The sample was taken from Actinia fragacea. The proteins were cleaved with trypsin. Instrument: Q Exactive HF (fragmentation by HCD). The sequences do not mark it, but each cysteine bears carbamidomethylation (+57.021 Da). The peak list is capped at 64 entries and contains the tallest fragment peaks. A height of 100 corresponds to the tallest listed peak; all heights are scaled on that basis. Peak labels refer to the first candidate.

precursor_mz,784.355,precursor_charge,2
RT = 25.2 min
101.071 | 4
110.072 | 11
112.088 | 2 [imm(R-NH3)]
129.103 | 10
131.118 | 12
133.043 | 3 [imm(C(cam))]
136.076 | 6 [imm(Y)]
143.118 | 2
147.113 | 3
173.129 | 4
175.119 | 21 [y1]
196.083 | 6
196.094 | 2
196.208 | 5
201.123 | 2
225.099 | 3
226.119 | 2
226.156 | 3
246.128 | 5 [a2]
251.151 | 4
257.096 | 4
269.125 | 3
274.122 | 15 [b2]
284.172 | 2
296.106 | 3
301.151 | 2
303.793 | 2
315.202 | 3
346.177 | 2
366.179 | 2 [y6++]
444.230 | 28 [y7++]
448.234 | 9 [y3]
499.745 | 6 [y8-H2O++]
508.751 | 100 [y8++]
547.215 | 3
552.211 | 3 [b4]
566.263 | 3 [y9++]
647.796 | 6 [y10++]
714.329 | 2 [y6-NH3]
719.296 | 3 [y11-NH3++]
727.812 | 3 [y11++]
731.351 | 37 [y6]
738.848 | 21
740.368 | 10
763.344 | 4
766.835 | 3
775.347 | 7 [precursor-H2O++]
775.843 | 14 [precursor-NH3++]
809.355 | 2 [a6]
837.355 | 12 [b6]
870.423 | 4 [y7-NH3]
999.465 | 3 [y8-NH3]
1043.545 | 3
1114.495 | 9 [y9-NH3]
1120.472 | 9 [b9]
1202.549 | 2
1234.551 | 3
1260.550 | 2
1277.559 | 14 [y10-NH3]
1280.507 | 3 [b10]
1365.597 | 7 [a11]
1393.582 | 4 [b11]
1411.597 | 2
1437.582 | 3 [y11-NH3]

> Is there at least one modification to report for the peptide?
Nope.

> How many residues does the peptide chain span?
12 amino acid residues.

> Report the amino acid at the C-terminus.
Arginine, symbol R.

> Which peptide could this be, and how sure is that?
LCYDERPGECIR
Chance of being right: 99%
Alternatives: none close

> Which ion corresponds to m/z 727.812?
At m/z 727.812 the ion is y11++, which denotes the last 11 residues (CYDERPGECIR), charge 2+.

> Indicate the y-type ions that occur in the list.
y1, y3, y6, y7, y8, y9, y10 and y11.

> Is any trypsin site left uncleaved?
No site was missed.